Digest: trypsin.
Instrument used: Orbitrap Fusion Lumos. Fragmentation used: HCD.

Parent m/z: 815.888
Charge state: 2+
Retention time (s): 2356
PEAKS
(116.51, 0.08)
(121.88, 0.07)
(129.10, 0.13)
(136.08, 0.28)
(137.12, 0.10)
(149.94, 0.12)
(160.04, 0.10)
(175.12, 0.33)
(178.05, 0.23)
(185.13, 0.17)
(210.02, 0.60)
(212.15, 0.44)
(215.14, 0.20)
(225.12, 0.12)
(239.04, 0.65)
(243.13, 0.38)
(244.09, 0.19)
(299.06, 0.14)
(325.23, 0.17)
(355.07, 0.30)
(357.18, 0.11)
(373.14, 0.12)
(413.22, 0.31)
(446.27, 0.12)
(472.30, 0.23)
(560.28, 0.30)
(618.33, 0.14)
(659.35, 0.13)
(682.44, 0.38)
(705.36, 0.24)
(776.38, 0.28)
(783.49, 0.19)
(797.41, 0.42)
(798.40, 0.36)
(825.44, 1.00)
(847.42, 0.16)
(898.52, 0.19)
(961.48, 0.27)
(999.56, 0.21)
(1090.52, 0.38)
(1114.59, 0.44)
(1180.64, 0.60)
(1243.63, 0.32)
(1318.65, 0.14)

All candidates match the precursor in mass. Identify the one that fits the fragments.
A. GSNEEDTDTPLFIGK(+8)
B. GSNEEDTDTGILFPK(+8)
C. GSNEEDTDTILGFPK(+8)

A (GSNEEDTDTPLFIGK(+8)).

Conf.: 99%
Marked peaks:
137.12,y1-H2O
212.15,y2
325.23,y3
472.30,y4
682.44,y6
783.49,y7
898.52,y8
999.56,y9
1114.59,y10
1243.63,y11